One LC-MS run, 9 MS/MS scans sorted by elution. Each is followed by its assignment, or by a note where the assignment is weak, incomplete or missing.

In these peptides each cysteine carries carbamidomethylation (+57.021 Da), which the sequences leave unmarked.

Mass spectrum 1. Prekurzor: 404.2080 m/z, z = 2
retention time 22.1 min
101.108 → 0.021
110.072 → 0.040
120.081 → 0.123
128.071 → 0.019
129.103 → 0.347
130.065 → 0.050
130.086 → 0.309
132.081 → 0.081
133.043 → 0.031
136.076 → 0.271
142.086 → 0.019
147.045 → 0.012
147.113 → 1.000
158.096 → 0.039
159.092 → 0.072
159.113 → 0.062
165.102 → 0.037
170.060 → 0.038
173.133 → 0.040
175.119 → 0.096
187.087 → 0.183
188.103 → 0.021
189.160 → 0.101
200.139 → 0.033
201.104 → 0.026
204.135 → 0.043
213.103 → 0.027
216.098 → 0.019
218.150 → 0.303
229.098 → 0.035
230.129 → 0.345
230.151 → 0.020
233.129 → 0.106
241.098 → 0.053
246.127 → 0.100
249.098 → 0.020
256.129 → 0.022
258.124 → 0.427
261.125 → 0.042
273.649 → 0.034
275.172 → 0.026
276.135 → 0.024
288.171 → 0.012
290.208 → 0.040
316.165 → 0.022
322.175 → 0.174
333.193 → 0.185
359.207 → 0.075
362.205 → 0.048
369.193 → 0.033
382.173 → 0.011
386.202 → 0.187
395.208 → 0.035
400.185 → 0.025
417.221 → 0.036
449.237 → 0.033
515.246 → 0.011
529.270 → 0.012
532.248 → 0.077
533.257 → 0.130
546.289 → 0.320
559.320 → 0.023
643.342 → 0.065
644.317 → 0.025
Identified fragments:
147.113 y1
129.103 y1-H2O
546.289 y5
130.086 y1-NH3
136.076 Imm-Y
322.175 y6++
233.129 a2
643.342 y6
362.205 y3
261.125 b2
273.649 y5++
449.237 y4
275.172 y2
400.185 int PSSQ
101.108 Imm-K
Ranked matches:
  YPPSSQK via the M+1 peak (prob. 99%)
Explained intensity: 45% | Backbone bonds with an ion: 6 of 6 | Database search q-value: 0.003

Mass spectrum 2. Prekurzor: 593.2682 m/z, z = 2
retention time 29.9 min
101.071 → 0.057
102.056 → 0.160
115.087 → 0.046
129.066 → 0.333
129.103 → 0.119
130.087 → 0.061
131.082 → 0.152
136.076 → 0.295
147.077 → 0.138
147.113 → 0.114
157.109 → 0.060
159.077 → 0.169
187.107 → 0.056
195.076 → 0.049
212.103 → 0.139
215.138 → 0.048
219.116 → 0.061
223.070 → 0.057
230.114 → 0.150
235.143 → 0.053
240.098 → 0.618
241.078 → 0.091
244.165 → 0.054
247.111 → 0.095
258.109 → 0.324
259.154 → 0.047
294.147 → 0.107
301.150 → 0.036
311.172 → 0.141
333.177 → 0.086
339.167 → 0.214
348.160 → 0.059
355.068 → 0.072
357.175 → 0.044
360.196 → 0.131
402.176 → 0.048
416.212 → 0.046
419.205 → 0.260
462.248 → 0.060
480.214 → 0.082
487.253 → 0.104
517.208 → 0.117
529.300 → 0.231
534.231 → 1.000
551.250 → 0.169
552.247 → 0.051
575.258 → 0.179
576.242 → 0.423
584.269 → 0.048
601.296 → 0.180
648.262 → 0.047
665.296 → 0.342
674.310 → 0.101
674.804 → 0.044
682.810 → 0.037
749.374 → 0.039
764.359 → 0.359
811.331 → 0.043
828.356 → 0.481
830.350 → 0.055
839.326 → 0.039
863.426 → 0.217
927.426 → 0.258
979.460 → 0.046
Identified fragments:
240.098 b2-H2O
828.356 y7
764.359 y7-CH4SO
665.296 y6
258.109 b2
136.076 Imm-Y
927.426 y8
863.426 y8-CH4SO
339.167 b3-H2O
601.296 y6-CH4SO
551.250 y5
102.056 a1
230.114 a2
129.103 y1-H2O
147.113 y1
487.253 y5-CH4SO
333.177 y3
480.214 y4
130.087 y1-NH3
101.071 Imm-Q
648.262 y6-NH3
416.212 y4-CH4SO
357.175 b3
811.331 y7-NH3
Ranked matches:
  EQVYNAM[Oxidation]GEK via the M+1 peak (prob. 99%)
Explained intensity: 48% | Backbone bonds with an ion: 7 of 9 | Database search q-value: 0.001 | Source protein: Nuclear autoantigenic sperm protein (NASP, A0A8V1A5R8)

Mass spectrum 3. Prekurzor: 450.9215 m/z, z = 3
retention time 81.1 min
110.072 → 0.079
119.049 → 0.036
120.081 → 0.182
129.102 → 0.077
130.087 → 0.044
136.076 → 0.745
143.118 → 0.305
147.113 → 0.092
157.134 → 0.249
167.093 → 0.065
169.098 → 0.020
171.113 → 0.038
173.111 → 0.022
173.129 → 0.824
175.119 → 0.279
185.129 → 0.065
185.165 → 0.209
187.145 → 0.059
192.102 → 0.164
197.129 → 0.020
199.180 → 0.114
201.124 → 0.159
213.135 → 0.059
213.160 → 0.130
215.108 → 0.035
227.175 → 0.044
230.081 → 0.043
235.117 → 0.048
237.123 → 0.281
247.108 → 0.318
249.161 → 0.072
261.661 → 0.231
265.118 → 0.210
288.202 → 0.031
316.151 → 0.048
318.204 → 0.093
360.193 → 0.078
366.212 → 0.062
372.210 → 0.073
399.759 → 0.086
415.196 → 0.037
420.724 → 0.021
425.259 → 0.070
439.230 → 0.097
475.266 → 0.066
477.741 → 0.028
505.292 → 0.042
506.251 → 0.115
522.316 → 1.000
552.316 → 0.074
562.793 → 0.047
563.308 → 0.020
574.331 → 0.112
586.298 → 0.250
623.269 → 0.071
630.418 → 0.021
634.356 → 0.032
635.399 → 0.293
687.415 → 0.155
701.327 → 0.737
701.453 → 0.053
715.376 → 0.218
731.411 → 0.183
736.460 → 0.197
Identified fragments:
175.119 y1
506.251 y10++
199.180 a2
574.331 y5
110.072 Imm-H
562.793 y11++
227.175 b2
477.741 y9++
Ranked matches:
  LLIGADGHNSVVR (prob. 70%)
  none of these (prob. 30%)

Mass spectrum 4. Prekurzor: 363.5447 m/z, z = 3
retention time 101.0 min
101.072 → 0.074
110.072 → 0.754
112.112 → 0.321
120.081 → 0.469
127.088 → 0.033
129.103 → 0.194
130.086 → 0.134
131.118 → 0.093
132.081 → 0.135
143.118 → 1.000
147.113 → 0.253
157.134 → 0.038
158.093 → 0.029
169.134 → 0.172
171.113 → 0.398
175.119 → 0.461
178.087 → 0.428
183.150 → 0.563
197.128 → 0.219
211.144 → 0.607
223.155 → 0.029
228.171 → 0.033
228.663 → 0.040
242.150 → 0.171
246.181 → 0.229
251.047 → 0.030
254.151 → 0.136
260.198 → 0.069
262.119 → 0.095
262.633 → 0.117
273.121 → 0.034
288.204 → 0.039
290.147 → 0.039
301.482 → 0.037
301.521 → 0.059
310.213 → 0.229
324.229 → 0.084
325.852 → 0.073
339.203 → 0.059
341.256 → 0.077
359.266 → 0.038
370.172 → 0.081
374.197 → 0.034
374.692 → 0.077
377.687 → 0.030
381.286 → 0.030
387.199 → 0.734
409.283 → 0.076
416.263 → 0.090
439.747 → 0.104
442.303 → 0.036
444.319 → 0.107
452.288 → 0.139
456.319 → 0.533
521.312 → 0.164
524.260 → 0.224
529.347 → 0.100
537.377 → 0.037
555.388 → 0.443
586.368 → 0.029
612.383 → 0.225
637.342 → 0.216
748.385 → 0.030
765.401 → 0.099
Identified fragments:
110.072 Imm-H
387.199 y3
211.144 b2
183.150 a2
175.119 y1
112.112 a1
524.260 y4
637.342 y5
242.150 int LQ
452.288 b4
262.633 y4++
439.747 y7++
765.401 y6
324.229 b3
370.172 y3-NH3
374.692 y6-NH3++
101.072 Imm-Q
290.147 y2
374.197 y6-H2O++
273.121 y2-NH3
158.093 y1-NH3
Ranked matches:
  [Delta:H(2)C(2)]-LALQLHPDR (prob. 85%)
  none of these (prob. 15%)
Precursor mass error: -1.4 ppm | Explained intensity: 42% | Backbone bonds with an ion: 7 of 8 | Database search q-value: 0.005

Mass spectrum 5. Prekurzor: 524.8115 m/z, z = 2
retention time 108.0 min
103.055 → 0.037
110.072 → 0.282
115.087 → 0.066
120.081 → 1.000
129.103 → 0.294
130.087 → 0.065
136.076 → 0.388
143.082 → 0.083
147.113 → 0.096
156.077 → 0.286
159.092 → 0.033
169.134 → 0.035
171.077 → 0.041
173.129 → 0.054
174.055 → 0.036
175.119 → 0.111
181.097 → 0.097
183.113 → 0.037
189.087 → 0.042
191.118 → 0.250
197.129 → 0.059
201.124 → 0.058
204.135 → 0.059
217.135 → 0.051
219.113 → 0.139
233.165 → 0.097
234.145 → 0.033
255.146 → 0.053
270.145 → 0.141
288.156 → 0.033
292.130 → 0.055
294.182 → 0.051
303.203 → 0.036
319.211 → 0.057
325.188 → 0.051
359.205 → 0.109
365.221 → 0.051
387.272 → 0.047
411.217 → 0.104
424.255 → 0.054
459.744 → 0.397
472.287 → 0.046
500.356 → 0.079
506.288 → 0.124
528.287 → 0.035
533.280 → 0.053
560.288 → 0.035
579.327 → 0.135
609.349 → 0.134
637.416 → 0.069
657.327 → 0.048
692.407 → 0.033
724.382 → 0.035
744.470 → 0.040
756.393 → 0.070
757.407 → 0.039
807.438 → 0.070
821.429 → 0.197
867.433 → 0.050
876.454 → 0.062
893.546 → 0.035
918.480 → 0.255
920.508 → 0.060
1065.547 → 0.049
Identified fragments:
156.077 y1
110.072 Imm-H
579.327 y5
807.438 y7
255.146 y2
893.546 b8
692.407 y6
Ranked matches:
  KLDLPLNVH (prob. 90%)
Precursor mass error: +0.7 ppm | Explained intensity: 13% | Backbone bonds with an ion: 5 of 8 | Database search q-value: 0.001

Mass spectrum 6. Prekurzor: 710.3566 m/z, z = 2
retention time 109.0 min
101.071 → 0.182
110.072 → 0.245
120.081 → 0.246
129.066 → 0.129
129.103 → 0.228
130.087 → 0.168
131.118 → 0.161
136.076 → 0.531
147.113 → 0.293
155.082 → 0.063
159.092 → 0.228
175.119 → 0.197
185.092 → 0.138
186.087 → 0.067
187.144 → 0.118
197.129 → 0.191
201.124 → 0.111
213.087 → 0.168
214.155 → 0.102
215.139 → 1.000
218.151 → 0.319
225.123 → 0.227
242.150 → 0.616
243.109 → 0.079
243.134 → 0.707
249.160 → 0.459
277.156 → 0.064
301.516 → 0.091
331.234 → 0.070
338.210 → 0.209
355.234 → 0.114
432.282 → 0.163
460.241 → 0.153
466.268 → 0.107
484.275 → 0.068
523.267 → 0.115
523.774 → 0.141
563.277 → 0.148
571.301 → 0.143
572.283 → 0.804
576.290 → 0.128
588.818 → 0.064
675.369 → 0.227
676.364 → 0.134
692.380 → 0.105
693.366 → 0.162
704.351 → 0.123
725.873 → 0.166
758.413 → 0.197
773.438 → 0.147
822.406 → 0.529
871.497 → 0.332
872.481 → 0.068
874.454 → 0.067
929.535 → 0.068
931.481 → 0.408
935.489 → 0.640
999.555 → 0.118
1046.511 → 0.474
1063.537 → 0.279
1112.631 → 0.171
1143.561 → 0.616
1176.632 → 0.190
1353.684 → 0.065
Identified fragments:
572.283 y10++
1143.561 y10
136.076 Imm-Y
1046.511 y9
249.160 a2
931.481 y8
159.092 Imm-W
175.119 y1
101.071 Imm-Q
563.277 y10-H2O++
576.290 y4
704.351 y5
874.454 y7
277.156 b2
Ranked matches:
  YLPDGGLQQWSR (prob. 99%)
Precursor mass error: +3.1 ppm | Explained intensity: 30% | Backbone bonds with an ion: 7 of 11 | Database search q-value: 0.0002 | Source protein: NADH dehydrogenase [ubiquinone] 1 beta subcomplex subunit 11, mitochondrial (NDUFB11, A0A8V0X535)

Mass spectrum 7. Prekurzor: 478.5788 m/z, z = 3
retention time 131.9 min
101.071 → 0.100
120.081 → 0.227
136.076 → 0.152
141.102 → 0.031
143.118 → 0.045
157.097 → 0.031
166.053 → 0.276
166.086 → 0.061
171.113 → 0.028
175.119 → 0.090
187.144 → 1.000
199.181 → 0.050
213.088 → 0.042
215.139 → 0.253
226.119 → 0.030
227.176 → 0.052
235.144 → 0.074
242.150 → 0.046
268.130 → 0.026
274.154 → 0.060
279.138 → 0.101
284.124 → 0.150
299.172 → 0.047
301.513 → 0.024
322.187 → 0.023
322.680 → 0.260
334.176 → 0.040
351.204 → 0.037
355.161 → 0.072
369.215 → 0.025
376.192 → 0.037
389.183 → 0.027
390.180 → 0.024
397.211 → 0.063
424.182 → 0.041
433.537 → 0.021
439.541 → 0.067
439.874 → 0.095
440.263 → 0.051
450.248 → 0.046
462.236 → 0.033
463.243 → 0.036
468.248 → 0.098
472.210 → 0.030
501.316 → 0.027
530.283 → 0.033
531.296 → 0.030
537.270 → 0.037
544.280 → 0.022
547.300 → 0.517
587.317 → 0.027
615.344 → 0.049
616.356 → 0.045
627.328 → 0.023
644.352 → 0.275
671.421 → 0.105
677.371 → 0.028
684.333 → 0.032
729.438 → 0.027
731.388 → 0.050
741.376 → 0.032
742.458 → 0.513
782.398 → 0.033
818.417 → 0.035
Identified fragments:
547.300 y4
644.352 y5
322.680 y5++
120.081 Imm-F
284.124 b3
101.071 Imm-Q
468.248 b5
175.119 y1
355.161 b4
397.211 int PDAL
274.154 y4++
731.388 y6
450.248 y3
818.417 y7
684.333 b7-H2O
141.102 a2
322.187 y2
627.328 y5-NH3
544.280 int PDALF
Ranked matches:
  APDALFSSPPQFR via the M+1 peak (prob. 99%)
Explained intensity: 36% | Backbone bonds with an ion: 10 of 12 | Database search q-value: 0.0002 | Source protein: DNA replication licensing factor MCM4 (MCM4, E1C2U4)

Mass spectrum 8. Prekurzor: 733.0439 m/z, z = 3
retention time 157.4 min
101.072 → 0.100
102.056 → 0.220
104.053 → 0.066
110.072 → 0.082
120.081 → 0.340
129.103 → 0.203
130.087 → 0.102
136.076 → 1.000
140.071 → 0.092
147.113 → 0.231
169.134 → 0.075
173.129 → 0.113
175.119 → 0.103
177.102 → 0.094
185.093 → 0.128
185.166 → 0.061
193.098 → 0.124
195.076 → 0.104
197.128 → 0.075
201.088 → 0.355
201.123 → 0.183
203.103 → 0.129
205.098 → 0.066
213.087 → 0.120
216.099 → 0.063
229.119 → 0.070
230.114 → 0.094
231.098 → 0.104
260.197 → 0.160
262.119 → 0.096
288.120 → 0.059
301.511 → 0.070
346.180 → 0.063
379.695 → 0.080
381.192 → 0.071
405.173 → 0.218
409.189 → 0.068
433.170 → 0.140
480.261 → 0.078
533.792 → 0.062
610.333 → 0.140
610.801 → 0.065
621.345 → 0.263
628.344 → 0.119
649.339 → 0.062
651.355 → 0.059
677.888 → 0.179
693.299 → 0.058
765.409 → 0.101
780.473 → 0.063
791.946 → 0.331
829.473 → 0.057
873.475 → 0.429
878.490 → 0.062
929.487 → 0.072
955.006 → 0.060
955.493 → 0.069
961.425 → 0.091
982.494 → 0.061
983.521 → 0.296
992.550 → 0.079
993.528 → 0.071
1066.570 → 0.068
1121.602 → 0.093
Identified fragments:
136.076 Imm-Y
873.475 y16++
791.946 y15++
983.521 y18++
621.345 y12++
147.113 y1
102.056 a1
129.103 y1-H2O
201.123 int SL
677.888 y13++
260.197 y2
433.170 b4-H2O
203.103 a2
213.087 b2-H2O
173.129 int SL-CO
231.098 b2
130.087 y1-NH3
929.487 y9
229.119 int DL
216.099 int GAS
955.006 y17++
288.120 b3
Ranked matches:
  ETGYYDLLGVRPGASLDEIK via the M+1 peak (prob. 90%)
Explained intensity: 53% | Backbone bonds with an ion: 9 of 19 | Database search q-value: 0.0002 | Source protein: DnaJ homolog subfamily A member 1 (LOC425431, A0A8V1AFD3)

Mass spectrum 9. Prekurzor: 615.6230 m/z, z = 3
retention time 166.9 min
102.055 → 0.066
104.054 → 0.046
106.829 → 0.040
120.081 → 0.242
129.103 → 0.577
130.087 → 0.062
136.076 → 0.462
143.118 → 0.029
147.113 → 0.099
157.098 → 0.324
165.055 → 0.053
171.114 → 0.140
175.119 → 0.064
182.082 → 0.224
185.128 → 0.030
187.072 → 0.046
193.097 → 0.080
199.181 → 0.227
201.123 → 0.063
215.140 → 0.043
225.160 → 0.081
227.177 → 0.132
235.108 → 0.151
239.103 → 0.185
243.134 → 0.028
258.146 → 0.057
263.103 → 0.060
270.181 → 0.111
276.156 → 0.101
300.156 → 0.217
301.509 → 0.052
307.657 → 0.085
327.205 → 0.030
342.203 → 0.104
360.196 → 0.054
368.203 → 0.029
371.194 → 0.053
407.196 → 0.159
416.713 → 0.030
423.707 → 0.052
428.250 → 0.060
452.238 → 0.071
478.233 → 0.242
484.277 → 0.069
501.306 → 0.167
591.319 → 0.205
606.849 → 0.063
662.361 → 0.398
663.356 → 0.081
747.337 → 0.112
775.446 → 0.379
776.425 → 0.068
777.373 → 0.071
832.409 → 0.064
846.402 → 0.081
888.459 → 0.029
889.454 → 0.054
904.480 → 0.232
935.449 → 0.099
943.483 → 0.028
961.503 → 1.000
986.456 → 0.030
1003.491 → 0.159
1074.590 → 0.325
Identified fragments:
136.076 Imm-Y
120.081 Imm-F
235.108 a2
935.449 y8
307.657 y5++
777.373 y6
102.055 Imm-E
263.103 b2
104.054 Imm-M
Ranked matches:
  DFIEEYISAYPNRPM (prob. 35%)
  none of these (prob. 65%)

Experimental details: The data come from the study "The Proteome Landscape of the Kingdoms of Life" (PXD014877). Sample conditions: organism: Gallus gallus; fraction: high-pH fraction 7. Digested with trypsin. Instrument: Q Exactive; fragmentation: HCD.